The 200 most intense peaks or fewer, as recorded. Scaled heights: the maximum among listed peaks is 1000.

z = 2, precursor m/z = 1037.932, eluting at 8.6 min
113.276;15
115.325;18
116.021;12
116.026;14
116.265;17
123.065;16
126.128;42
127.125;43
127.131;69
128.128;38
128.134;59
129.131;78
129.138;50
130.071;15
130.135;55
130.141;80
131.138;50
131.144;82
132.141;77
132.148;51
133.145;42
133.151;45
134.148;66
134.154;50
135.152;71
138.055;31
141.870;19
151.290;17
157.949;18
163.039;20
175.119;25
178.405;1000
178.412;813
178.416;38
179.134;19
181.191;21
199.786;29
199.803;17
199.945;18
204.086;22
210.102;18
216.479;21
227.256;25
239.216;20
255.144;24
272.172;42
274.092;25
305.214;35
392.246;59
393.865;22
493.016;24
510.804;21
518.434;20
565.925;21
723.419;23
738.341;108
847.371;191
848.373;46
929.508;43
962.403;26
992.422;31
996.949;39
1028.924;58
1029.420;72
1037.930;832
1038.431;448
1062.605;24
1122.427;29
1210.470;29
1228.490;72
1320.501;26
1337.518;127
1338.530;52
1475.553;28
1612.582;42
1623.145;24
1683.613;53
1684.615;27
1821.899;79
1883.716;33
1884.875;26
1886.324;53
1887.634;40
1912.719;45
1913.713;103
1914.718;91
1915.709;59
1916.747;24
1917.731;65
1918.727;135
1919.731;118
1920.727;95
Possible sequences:
1) (tmtpro)-SAC(cam)DQSC(cam)DSC(cam)GPSSPR (99%)
Modifications: a TMTpro tag on the N-terminus, carbamidomethylation on C3, carbamidomethylation on C7 and carbamidomethylation on C10; Monoisotopic mass: 2073.8475 Da; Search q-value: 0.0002; Protein: Extracellular matrix organizing protein FRAS1 (FRAS1, Q86XX4); Protein positions: 559-574; Observed mass: 2073.849 Da; Termini: one end was not made by the enzyme; Order taken from the database: C3-D4, Q5-S6, S9-C10, G11-S14
Peak assignments:
- y1, 175.119
- y2, 272.172
- y8, 847.371
- y9, 962.403
- y10, 1122.427
- y12, 1337.518
- y14, 1612.582
- y15, 1683.613
- b1, 392.246
- b4, 738.341
- b8, 1228.490
- b10, 1475.553
- y2-NH3, 255.144
- y12-NH3, 1320.501
- b8-H2O, 1210.470
- b15-NH3, 1883.716
- precursor-H2O^2, 1028.924
- precursor^2, 1037.930
- cleaved tag, 305.214
- reporter ion, 126.128
- reporter ion, 127.125
- reporter ion, 127.131
- reporter ion, 128.128
- reporter ion, 128.134
- reporter ion, 129.131
- reporter ion, 129.138
- reporter ion, 130.135
- reporter ion, 130.141
- reporter ion, 131.138
- reporter ion, 131.144
- reporter ion, 132.141
- reporter ion, 132.148
- reporter ion, 133.145
- reporter ion, 133.151
- reporter ion, 134.148
- reporter ion, 134.154
- reporter ion, 135.152
- y8+i, 848.373
- precursor-H2O^2+i, 1029.420
- precursor^2+i, 1038.431
- y12+i, 1338.530
- y15+i, 1684.615

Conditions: organism=Homo sapiens. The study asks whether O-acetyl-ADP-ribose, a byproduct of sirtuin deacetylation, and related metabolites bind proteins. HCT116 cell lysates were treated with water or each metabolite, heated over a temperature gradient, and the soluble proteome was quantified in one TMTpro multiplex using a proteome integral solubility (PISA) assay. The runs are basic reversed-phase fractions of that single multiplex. The sample: strain: HCT116; material: cell lysate; extract: soluble fraction after 48-58 °C heat gradient; multiplexed treatments: water control, O-acetyl-ADP-ribose, ADP-ribose, nicotinamide, NAD, AMP (1 mM each). Peptides were produced with trypsin as the protease. Tandem mass spectra were obtained on Orbitrap Fusion Lumos by means of HCD fragmentation.